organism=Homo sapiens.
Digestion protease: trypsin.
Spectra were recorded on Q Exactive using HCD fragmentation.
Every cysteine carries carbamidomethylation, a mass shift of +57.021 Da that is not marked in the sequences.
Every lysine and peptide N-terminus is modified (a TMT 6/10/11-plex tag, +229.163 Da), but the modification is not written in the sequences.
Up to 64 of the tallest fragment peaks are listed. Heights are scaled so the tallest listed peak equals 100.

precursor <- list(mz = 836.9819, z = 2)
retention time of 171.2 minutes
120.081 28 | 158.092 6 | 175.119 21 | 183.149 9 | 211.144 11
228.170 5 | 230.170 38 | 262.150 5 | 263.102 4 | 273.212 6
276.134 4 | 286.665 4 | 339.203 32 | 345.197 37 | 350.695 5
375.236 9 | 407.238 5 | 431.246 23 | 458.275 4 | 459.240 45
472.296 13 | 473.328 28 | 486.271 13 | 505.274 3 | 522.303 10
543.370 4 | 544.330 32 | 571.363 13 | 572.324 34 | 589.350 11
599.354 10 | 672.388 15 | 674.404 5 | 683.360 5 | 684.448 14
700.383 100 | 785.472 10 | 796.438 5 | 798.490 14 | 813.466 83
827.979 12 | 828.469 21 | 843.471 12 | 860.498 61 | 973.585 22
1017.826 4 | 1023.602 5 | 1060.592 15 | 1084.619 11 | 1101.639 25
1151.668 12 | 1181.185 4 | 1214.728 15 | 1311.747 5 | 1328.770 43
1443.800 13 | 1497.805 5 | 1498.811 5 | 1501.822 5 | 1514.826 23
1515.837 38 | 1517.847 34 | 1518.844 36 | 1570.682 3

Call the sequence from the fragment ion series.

The precursor has m/z 836.9819 and charge 2+, which gives a neutral mass of 1671.949 Da.

The y-ion series, read from the C-terminus, with a start of 19.018 (water plus a proton):
y1 175.119: +156.101 = R
y2 262.150: +87.031 = S
y3 375.236: +113.086 = L/I
y4 522.303: +147.067 = F
y? 860.498: +338.195 = residues left unassigned
y? 973.585: +113.087 = L/I
y? 1101.639: +128.054 = Q
y? 1214.728: +113.089 = L/I
y? 1328.770: +114.042 = N
Delta mass, final y ion to intact peptide (MH+): 344.19 = D with the terminal +229.16

b series from the N-terminal end, starting value H+ (1.007):
b1 345.197: +344.190 = D with the terminal +229.16
b2 459.240: +114.043 = N
b3 572.324: +113.084 = L/I
b4 700.383: +128.059 = Q
b5 813.466: +113.083 = L/I
b7 1023.602: +210.136 = a gap that could be L/I + P
b8 1151.668: +128.066 = Q

These singly charged ions give only part of the sequence: DNLQL[gap 210.136]QFLSR. I and L are not distinguished.

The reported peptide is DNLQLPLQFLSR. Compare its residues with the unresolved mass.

210.136 = PL (calculated 210.137)
The whole peptide comes to 1671.951 Da, against 1671.949 measured.

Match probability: 0.99
Matched peaks:
120.08 → immonium F
158.09 → y1-17
175.12 → y1
183.15 → internal-LP-28
211.14 → internal-LP
230.17 → intact tag
262.15 → y2
276.13 → internal-QF
339.20 → internal-QLP
345.20 → b1
375.24 → y3
431.25 → a2
459.24 → b2
486.27 → internal-PLQF
505.27 → y4-17
522.30 → y4
544.33 → a3
572.32 → b3
599.35 → y10-17(2+)
672.39 → a4
683.36 → b4-17
700.38 → b4
785.47 → a5
796.44 → b5-17
813.47 → b5
827.98 → precursor-18(2+)
828.47 → precursor-17(2+)
843.47 → y7-17
860.50 → y7
973.59 → y8
1023.60 → b7
1084.62 → y9-17
1101.64 → y9
1151.67 → b8
1214.73 → y10
1311.75 → y11-17
1328.77 → y11